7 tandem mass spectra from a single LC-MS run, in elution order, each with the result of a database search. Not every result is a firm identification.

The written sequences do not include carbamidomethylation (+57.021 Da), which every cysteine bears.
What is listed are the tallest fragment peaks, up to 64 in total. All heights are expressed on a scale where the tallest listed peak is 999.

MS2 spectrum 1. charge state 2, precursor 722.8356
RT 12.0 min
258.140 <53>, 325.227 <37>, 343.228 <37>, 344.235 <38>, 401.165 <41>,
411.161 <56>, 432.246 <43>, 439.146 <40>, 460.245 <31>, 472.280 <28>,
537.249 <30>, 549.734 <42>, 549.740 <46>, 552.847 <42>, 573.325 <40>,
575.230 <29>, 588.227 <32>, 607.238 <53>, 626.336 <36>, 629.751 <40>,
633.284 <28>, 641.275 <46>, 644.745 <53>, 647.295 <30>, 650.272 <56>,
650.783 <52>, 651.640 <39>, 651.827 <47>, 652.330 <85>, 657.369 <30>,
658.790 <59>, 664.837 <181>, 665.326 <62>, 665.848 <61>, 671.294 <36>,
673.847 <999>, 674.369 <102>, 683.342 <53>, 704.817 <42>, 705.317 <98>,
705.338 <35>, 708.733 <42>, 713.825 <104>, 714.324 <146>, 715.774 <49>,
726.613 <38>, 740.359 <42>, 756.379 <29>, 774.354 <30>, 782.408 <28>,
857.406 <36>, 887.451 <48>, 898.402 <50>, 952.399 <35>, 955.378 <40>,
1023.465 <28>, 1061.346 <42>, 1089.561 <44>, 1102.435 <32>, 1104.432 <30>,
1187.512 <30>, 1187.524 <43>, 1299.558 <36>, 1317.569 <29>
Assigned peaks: 343.228: y3 +PVK; 472.280: y4 +E; 573.325: y5 +T; 898.402: y8 +GTS[Phospho]; 1187.524: y11 +TTS; 658.790: y12^2+ +E; 460.245: b4; 705.338: b7 +SGT; 1102.435: b10 +S[Phospho]TE; 325.227: y3-H2O; 887.451: y9-H3PO4; 1089.561: y11-H3PO4; 1299.558: y12-NH3; 650.272: y12-NH3^2+; 774.354: b8-H3PO4; 955.378: b9-H2O; 641.275: b12-NH3^2+; 432.246: a4; 673.847: precursor-H3PO4^2+; 713.825: precursor-H2O^2+; 714.324: precursor-NH3^2+
Candidate peptides:
1. KETTSGTS[Phospho]TEPVK, 80%
2. KETTSGT[Phospho]STEPVK, 5%
The peaks do not settle the modification site.

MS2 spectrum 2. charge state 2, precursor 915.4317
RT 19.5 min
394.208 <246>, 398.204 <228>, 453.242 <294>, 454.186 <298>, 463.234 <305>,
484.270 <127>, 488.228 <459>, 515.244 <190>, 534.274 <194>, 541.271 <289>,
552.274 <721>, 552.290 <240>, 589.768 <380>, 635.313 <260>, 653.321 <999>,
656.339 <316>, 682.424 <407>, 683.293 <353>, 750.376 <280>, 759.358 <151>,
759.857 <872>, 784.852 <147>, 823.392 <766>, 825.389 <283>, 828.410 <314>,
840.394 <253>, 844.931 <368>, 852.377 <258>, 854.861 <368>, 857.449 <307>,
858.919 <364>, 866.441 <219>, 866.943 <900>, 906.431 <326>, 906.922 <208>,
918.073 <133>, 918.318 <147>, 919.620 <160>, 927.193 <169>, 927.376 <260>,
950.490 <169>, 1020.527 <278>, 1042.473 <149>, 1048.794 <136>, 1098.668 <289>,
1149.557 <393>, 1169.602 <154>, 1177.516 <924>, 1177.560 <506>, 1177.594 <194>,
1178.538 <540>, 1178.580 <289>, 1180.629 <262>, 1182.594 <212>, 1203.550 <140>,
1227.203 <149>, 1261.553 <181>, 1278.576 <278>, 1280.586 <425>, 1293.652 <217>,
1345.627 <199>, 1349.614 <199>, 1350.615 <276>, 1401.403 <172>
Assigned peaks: 1177.516: y11; 1278.576: y12 +T; 1349.614: y13 +A; 759.358: y15^2+ +PA; 823.392: y17^2+ +AG; 552.274: b7; 653.321: b8 +T; 750.376: b9 +P; 1261.553: y12-NH3; 463.234: b6-H2O; 635.313: b8-H2O; 866.441: precursor-H3PO4^2+; 906.431: precursor-H2O^2+; 906.922: precursor-NH3^2+; 394.208: int(PAGPA); 398.204: int(TPAQ); 1350.615: y13 13C
Candidate peptides:
1. SPAGPAATPAQAQAAST[Phospho]PR, 45%
2. SPAGPAATPAQAQAAS[Phospho]TPR, 45%
The peaks do not settle the modification site.

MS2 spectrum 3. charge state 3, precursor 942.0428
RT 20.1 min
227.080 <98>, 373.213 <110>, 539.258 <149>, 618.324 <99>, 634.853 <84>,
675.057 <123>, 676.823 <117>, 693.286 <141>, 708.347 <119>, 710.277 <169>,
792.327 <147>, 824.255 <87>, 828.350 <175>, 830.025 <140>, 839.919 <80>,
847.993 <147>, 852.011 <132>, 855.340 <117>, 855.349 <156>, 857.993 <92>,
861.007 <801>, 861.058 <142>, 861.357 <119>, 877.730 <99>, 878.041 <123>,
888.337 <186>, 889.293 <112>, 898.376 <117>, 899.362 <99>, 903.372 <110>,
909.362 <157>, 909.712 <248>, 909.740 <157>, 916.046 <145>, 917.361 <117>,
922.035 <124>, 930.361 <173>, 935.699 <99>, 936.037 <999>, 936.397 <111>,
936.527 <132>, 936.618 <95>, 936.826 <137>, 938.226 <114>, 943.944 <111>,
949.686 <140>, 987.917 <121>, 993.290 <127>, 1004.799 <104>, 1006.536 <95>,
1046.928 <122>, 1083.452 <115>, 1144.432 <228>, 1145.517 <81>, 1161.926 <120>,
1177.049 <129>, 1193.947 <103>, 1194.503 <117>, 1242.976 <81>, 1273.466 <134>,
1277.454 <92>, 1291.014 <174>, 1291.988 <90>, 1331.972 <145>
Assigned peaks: 618.324: y10^2+; 1144.432: y18^2+; 1193.947: y19^2+ +V; 1291.014: y21^2+ +PP; 861.007: y21^3+; 930.361: y15-NH3^2+; 888.337: b15-H3PO4^2+; 1273.466: b21-NH3^2+; 909.362: precursor-H3PO4^3+; 936.037: precursor-H2O^3+
Candidate peptides:
1. ENPPVEDS[Phospho]S[Phospho]DEDDKRNQGNLYDK, 45%
2. ENPPVEDS[Phospho]SDEDDKRNQGNLY[Phospho]DK, 10%
3. ENPPVEDSS[Phospho]DEDDKRNQGNLY[Phospho]DK, 5%
The peaks do not settle the modification site.

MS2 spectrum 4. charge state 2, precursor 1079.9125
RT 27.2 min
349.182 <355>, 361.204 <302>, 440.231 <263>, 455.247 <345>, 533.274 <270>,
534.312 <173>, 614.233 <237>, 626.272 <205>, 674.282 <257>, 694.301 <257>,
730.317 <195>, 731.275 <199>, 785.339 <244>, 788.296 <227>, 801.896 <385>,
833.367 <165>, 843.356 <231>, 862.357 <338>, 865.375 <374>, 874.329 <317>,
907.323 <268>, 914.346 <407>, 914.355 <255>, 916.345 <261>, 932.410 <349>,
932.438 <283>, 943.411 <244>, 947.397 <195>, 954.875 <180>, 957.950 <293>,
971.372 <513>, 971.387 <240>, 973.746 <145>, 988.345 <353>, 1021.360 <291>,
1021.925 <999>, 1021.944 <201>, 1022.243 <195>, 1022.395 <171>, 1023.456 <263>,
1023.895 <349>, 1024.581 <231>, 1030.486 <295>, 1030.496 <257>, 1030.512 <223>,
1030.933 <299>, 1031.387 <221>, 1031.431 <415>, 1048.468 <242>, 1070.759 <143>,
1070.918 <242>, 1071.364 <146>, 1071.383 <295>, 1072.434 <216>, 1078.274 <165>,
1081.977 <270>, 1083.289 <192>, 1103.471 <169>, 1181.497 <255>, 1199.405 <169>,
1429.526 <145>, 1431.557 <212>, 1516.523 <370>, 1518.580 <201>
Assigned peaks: 349.182: y3 +SSR; 533.274: y5 +PS; 874.329: y8 +SSS[Phospho]; 1199.405: y11 +S[Phospho]SA; 1429.526: y13 +MV; 1516.523: y14 +S; 730.317: b7; 626.272: b6-NH3; 843.356: b8-H2O; 943.411: b9-NH3; 1030.933: precursor-H3PO4^2+; 1070.918: precursor-H2O^2+; 1071.383: precursor-NH3^2+; 1031.431: precursor-H3PO4^2+ 13C
Candidate peptides:
1. SMNPNVSMVS[Phospho]SASSS[Phospho]PSSSR, 50%
2. SMNPNVSMVS[Phospho]SASS[Phospho]SPSSSR, 10%
3. SMNPNVSMVSS[Phospho]ASSS[Phospho]PSSSR, 10%
4. SMNPNVSMVS[Phospho]SAS[Phospho]SSPSSSR, 5%
The peaks do not settle the modification site.

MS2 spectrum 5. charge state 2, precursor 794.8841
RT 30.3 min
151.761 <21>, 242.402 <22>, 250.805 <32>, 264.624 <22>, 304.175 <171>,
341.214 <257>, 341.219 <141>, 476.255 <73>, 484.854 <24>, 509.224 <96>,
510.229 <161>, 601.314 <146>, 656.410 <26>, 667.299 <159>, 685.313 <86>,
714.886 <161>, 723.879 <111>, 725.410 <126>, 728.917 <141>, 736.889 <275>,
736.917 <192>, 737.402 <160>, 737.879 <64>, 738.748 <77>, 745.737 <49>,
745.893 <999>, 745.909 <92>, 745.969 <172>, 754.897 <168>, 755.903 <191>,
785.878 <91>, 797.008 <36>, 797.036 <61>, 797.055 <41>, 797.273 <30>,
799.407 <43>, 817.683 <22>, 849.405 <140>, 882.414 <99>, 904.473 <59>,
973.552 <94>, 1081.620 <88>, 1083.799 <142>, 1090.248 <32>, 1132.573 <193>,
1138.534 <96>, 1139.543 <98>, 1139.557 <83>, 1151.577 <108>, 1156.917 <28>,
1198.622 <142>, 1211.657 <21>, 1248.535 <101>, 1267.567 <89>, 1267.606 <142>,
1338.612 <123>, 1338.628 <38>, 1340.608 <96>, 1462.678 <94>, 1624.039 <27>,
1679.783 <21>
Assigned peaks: 341.219: y3 +PPK; 1138.534: y10; 1267.567: y11 +E; 1338.612: y12 +A; 667.299: b6; 1248.535: b11; 304.175: b3-H2O; 849.405: b8-H2O; 745.893: precursor-H3PO4^2+; 785.878: precursor-H2O^2+; 1139.543: y10 13C
Candidate peptides:
1. HLAESESLLTS[Phospho]PPK, 40%
2. HLAESES[Phospho]LLTSPPK, 40%
3. HLAESESLLT[Phospho]SPPK, 10%
The peaks do not settle the modification site.

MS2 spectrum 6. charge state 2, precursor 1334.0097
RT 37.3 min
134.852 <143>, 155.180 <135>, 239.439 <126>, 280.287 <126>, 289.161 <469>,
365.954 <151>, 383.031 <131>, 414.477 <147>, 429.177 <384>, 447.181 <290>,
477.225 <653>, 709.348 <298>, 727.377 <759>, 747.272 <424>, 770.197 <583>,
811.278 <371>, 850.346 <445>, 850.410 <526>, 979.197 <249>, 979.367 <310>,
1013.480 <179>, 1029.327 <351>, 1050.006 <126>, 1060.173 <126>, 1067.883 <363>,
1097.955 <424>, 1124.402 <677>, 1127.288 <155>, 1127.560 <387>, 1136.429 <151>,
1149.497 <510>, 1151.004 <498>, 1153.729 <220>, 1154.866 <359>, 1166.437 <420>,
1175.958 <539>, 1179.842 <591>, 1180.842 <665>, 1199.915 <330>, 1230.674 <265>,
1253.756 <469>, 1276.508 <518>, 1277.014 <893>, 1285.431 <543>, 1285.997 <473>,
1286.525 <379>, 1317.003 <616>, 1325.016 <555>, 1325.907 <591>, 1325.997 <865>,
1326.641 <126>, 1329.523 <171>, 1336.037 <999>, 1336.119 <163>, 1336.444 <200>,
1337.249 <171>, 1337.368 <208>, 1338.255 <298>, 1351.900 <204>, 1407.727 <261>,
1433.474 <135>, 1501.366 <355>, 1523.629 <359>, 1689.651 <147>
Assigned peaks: 289.161: y2 +NR; 477.225: y4 +GM; 850.346: y7 +DEE; 979.367: y8 +E; 447.181: b5; 1276.508: y10-H2O; 429.177: b5-H2O; 1325.016: precursor-H2O^2+
Candidate peptides:
1. STSGNDDSTS[Phospho]LDLEWEDEEGMNR, 30%
2. STSGNDDS[Phospho]TSLDLEWEDEEGMNR, 15%
3. S[Phospho]TSGNDDSTSLDLEWEDEEGMNR, 10%
4. STSGNDDST[Phospho]SLDLEWEDEEGMNR, 5%
The peaks do not settle the modification site.

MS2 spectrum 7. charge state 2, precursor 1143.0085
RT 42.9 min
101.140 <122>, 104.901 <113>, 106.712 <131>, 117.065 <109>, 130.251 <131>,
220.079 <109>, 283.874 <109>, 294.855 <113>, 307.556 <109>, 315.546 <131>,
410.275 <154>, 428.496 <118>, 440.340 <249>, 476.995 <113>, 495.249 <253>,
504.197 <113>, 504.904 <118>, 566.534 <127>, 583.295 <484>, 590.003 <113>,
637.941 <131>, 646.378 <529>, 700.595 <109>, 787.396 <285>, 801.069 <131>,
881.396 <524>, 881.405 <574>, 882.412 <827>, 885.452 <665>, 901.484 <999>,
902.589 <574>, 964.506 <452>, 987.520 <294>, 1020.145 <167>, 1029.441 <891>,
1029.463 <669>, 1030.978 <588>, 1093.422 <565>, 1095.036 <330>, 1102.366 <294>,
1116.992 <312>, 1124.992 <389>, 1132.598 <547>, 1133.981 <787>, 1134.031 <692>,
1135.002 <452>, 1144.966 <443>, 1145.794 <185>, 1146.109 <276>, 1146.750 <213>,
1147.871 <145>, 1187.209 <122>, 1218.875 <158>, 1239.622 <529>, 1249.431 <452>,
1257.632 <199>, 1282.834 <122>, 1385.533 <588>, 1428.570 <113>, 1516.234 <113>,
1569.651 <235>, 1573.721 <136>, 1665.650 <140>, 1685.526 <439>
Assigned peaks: 495.249: y4; 881.396: y8; 1385.533: y12; 1569.651: y14 +AL; 1029.441: y18^2+; 787.396: b7; 987.520: b9 +LS; 1133.981: precursor-H2O^2+
Candidate peptides:
1. INPIYDALSY[Phospho]SSPSDSYQGK, 65%
2. INPIYDALSYSS[Phospho]PSDSYQGK, 15%
3. INPIYDALSYS[Phospho]SPSDSYQGK, 5%
The peaks do not settle the modification site.

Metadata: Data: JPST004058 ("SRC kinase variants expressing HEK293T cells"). Source species: Homo sapiens. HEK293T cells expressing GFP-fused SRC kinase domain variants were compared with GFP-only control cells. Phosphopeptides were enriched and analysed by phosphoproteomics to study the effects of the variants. Sample conditions: strain: HEK293T; material: cell lysate; extract: TiO2 phosphopeptide enrichment; genotype: GFP only (control). For digestion, trypsin was used.